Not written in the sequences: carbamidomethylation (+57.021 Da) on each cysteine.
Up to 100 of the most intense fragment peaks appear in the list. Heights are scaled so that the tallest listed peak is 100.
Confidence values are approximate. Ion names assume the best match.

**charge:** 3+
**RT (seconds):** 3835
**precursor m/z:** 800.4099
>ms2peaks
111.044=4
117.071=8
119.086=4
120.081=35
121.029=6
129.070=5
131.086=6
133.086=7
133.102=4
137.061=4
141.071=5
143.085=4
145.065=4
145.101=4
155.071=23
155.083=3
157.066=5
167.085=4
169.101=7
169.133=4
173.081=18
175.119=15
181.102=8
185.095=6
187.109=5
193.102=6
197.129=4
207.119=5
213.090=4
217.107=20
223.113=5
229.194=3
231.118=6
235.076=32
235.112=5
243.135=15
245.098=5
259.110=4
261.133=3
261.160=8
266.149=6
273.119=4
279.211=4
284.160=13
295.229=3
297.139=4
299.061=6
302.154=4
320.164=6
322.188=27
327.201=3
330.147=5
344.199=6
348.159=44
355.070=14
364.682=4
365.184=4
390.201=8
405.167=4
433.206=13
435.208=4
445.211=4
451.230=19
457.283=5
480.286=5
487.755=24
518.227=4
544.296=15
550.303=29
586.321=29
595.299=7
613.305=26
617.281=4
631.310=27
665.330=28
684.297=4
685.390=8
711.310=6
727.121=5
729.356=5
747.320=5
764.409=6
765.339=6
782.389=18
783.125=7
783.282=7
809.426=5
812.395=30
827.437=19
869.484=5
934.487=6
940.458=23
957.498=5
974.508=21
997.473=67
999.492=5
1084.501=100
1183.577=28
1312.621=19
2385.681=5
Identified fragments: 120.08 immonium F, 169.13 int. VP-CO, 175.12 y1, 187.11 int. SV, 197.13 int. VP, 235.08 b2, 243.14 int. LE, 261.16 int. FL, 273.12 int. SGQ, 284.16 b3-CH4SO, 320.16 a3, 322.19 y2, 330.15 b3-H2O, 344.20 int. PVF, 348.16 b3, 390.20 int. FLE, 445.21 b4, 451.23 y3, 457.28 int. PVFL, 480.29 int. PSVPV, 550.30 y4, 586.32 int. PVFLE, 613.31 b6-H2O, 631.31 b6, 665.33 y5, 685.39 int. PVFLEV, 809.43 b8-H2O, 812.40 y6, 827.44 b8, 934.49 y16++, 940.46 y7, 974.51 b9, 997.47 y8, 1084.50 y9, 1183.58 y10, 1312.62 y11
First choice: M[Oxidation]SLPSVPVFLEVSGQFDVEFR - 99%
Modifications: oxidation on M1
Matched intensity: 63%
Bond coverage: 18 of 20
Taxon: Homo sapiens
Measured neutral mass: 2398.208 Da

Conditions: This one is from Homo sapiens. Enzymatic digestion was performed using trypsin. Fragment ions were generated by HCD.